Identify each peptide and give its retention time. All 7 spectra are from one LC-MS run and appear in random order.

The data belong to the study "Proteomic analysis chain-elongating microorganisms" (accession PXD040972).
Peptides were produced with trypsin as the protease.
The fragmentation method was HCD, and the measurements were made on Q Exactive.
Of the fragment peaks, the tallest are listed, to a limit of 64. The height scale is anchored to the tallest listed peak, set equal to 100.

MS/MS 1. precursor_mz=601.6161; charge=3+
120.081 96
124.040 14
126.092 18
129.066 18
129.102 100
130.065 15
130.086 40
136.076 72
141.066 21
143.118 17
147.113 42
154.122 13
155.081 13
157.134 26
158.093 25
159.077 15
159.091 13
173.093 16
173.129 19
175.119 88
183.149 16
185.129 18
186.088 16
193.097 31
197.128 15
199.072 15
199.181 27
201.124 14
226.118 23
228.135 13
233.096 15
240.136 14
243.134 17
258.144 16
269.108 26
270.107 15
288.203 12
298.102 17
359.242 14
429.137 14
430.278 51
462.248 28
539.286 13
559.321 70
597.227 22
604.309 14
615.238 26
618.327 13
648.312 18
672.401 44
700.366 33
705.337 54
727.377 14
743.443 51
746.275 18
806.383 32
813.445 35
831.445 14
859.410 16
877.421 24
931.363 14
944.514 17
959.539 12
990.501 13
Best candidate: MHC[+57.0215]SVMGQEALEAAIR
How sure: 99%
Fragment matches: [(175.119, "y1"), (288.203, "y2"), (359.242, "y3"), (430.278, "y4"), (559.321, "y5"), (672.401, "y6"), (743.443, "y7"), (269.108, "b2"), (429.137, "b3"), (615.238, "b5"), (746.275, "b6"), (931.363, "b8"), (158.093, "y1-NH3"), (597.227, "b5-H2O")]
Elution time: 76.3 minutes

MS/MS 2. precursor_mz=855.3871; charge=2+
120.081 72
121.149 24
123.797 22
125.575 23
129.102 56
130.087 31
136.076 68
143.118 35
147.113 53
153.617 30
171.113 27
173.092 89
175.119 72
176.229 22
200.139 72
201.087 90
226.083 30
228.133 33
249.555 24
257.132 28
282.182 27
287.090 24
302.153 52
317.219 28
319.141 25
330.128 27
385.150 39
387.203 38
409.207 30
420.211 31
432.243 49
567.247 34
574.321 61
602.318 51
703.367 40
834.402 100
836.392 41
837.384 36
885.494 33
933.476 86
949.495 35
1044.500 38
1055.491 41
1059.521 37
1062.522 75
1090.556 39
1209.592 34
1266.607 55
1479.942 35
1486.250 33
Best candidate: AEENGFEVMEAADAVK
How sure: 99%
Fragment matches: [(147.113, "y1"), (317.219, "y3"), (432.243, "y4"), (574.321, "y6"), (703.367, "y7"), (834.402, "y8"), (933.476, "y9"), (1062.522, "y10"), (1209.592, "y11"), (1266.607, "y12"), (201.087, "b2"), (330.128, "b3"), (129.102, "y1-H2O"), (130.087, "y1-NH3"), (1044.500, "y10-H2O"), (173.092, "a2"), (143.118, "int. AV-CO"), (171.113, "int. AV"), (319.141, "int. NGF"), (120.081, "immonium F")]
Elution time: 87.3 minutes

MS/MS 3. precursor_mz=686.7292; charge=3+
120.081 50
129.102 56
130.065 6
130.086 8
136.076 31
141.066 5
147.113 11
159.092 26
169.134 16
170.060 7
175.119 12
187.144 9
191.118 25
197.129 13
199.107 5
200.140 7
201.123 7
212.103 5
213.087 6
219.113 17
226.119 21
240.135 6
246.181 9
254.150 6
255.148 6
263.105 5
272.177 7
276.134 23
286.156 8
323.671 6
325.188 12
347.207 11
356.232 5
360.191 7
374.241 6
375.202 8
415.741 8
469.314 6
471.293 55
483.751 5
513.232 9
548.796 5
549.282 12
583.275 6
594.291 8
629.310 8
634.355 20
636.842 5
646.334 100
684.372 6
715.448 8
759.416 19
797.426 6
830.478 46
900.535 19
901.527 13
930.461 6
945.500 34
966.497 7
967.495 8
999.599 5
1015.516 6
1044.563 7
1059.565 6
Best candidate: KNIIFVAGGVGTAPVYPQVK
How sure: 99%
Fragment matches: [(147.113, "y1"), (246.181, "y2"), (374.241, "y3"), (471.293, "y4"), (634.355, "y5"), (830.478, "y7"), (415.741, "y7²⁺"), (901.527, "y8"), (636.842, "y13²⁺"), (356.232, "b3"), (469.314, "b4"), (715.448, "b6"), (900.535, "b9"), (999.599, "b10"), (129.102, "y1-H2O"), (130.086, "y1-NH3"), (226.119, "b2-NH3"), (325.188, "int. PQV"), (360.191, "int. PVY"), (375.202, "int. FVAG"), (684.372, "int. PVYPQV"), (120.081, "immonium F"), (136.076, "immonium Y")]
Elution time: 88.7 minutes

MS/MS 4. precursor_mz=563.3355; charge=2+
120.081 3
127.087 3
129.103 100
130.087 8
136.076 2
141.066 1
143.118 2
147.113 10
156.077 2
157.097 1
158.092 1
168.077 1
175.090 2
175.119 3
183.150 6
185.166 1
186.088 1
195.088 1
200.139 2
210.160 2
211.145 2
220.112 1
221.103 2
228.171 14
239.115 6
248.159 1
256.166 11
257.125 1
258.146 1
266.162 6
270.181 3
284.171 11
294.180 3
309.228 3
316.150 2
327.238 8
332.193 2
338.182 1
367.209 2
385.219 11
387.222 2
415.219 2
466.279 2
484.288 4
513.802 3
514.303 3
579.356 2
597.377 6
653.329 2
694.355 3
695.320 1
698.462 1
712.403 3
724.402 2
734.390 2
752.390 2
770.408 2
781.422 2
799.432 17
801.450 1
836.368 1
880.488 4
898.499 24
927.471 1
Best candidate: VKVSDIVTHK
How sure: 99%
Fragment matches: [(147.113, "y1"), (284.171, "y2"), (385.219, "y3"), (484.288, "y4"), (597.377, "y5"), (712.403, "y6"), (799.432, "y7"), (898.499, "y8"), (513.802, "y9²⁺"), (228.171, "b2"), (327.238, "b3"), (129.103, "y1-H2O"), (130.087, "y1-NH3"), (266.162, "y2-H2O"), (367.209, "y3-H2O"), (466.279, "y4-H2O"), (781.422, "y7-H2O"), (880.488, "y8-H2O"), (210.160, "b2-H2O"), (211.145, "b2-NH3"), (309.228, "b3-H2O"), (221.103, "int. TH-H2O"), (239.115, "int. TH"), (316.150, "int. SDI"), (338.182, "int. VTH"), (415.219, "int. VSDI"), (514.303, "y9²⁺ 13C")]
Elution time: 22.4 minutes

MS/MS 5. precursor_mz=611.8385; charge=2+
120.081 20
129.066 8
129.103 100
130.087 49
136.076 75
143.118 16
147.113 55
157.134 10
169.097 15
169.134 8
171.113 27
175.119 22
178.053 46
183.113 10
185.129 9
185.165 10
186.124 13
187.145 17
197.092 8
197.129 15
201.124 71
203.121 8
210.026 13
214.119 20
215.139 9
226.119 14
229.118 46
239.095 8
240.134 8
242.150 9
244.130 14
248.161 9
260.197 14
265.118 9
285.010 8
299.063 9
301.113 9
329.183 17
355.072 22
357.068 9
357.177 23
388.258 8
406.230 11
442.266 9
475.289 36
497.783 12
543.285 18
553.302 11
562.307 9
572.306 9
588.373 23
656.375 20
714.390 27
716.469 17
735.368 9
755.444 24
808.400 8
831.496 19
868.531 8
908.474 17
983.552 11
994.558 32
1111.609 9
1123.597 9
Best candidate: VEYDKISGALK
How sure: 99%
Fragment matches: [(147.113, "y1"), (260.197, "y2"), (388.258, "y4"), (475.289, "y5"), (588.373, "y6"), (716.469, "y7"), (831.496, "y8"), (994.558, "y9"), (497.783, "y9²⁺"), (1123.597, "y10"), (562.307, "y10²⁺"), (229.118, "b2"), (129.103, "y1-H2O"), (130.087, "y1-NH3"), (553.302, "y10-H2O²⁺"), (201.124, "a2"), (242.150, "int. GAL"), (329.183, "int. ISGA"), (136.076, "immonium Y")]
Elution time: 45.1 minutes

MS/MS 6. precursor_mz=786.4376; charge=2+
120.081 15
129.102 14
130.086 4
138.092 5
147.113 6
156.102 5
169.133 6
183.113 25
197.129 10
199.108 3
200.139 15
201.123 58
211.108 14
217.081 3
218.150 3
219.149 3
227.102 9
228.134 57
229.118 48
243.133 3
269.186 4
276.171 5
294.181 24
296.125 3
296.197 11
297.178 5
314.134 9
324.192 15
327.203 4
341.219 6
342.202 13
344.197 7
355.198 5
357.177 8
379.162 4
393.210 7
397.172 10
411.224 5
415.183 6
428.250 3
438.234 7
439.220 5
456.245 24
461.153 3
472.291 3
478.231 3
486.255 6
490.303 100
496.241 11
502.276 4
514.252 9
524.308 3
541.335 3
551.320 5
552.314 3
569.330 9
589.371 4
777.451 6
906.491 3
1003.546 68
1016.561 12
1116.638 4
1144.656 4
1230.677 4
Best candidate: EVINIPESTVPVFK
How sure: 99%
Fragment matches: [(147.113, "y1"), (294.181, "y2"), (490.303, "y4"), (589.371, "y5"), (777.451, "y7"), (906.491, "y8"), (1003.546, "y9"), (502.276, "y9²⁺"), (1116.638, "y10"), (1230.677, "y11"), (229.118, "b2"), (342.202, "b3"), (456.245, "b4"), (569.330, "b5"), (129.102, "y1-H2O"), (130.086, "y1-NH3"), (276.171, "y2-H2O"), (472.291, "y4-H2O"), (211.108, "b2-H2O"), (324.192, "b3-H2O"), (438.234, "b4-H2O"), (439.220, "b4-NH3"), (551.320, "b5-H2O"), (201.123, "a2"), (428.250, "a4"), (541.335, "a5"), (169.133, "int. VP-CO"), (197.129, "int. VP"), (199.108, "int. PE-CO"), (200.139, "int. IN-CO"), (217.081, "int. ES"), (227.102, "int. PE"), (228.134, "int. IN"), (296.125, "int. PES-H2O"), (296.197, "int. VPV"), (314.134, "int. PES"), (327.203, "int. VIN"), (341.219, "int. INI"), (344.197, "int. PVF"), (415.183, "int. PEST"), (514.252, "int. PESTV"), (120.081, "immonium F")]
Elution time: 97.9 minutes

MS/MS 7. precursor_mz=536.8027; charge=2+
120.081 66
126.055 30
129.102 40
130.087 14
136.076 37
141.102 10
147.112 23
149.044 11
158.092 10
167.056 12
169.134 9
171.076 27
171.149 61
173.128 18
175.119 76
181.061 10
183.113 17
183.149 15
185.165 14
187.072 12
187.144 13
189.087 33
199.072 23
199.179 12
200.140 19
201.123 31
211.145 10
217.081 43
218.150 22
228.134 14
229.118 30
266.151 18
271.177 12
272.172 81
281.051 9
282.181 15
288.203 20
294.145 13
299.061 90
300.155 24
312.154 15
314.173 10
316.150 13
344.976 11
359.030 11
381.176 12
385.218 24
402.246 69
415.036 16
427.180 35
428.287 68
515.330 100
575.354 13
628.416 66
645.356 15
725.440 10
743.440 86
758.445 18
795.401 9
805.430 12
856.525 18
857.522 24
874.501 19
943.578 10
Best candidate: ESLDLINIR
How sure: 99%
Fragment matches: [(175.119, "y1"), (288.203, "y2"), (402.246, "y3"), (515.330, "y4"), (628.416, "y5"), (743.440, "y6"), (856.525, "y7"), (217.081, "b2"), (158.092, "y1-NH3"), (271.177, "y2-NH3"), (385.218, "y3-NH3"), (199.072, "b2-H2O"), (312.154, "b3-H2O"), (427.180, "b4-H2O"), (189.087, "a2"), (316.150, "int. SLD")]
Elution time: 79.5 minutes